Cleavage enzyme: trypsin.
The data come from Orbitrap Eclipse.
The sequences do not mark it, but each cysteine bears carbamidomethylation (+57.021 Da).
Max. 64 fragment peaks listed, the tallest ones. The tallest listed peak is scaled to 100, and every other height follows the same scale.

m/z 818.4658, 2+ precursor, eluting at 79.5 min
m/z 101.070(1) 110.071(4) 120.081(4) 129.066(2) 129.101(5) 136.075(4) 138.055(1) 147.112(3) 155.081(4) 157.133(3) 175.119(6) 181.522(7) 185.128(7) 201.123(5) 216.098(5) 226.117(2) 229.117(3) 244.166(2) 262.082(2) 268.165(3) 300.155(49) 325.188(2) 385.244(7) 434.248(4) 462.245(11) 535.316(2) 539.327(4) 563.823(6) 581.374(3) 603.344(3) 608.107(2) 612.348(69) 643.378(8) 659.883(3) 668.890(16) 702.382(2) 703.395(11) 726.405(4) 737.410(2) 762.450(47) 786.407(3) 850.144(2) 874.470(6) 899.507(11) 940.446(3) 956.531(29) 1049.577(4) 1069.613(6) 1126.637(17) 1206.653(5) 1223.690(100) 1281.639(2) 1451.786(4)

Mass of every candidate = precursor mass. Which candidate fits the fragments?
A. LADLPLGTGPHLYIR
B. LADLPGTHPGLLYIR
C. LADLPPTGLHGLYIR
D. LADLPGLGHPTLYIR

The peptide is LADLPGLGHPTLYIR (D). Matches among the b and y ions: 11 for A, 12 for B, 10 for C and 17 for D.

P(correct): 99%
Peak identities: {"110.071": "immonium H", "136.075": "immonium Y", "155.081": "int PG", "157.133": "a2+", "175.119": "y1+", "185.128": "b2+", "201.123": "int DL-CO", "229.117": "int DL", "268.165": "int LPG", "300.155": "b3+", "325.188": "int PGLG", "462.245": "int PGLGH", "535.316": "y9++", "563.823": "y10++", "603.344": "y11-H2O++", "612.348": "y11++", "659.883": "y12-H2O++", "668.890": "y12++", "726.405": "y13++", "737.410": "b8+", "762.450": "y6+", "874.470": "b9+", "899.507": "y7+", "956.531": "y8+", "1069.613": "y9+", "1126.637": "y10+", "1206.653": "y11-NH3+", "1223.690": "y11+", "1451.786": "y13+"}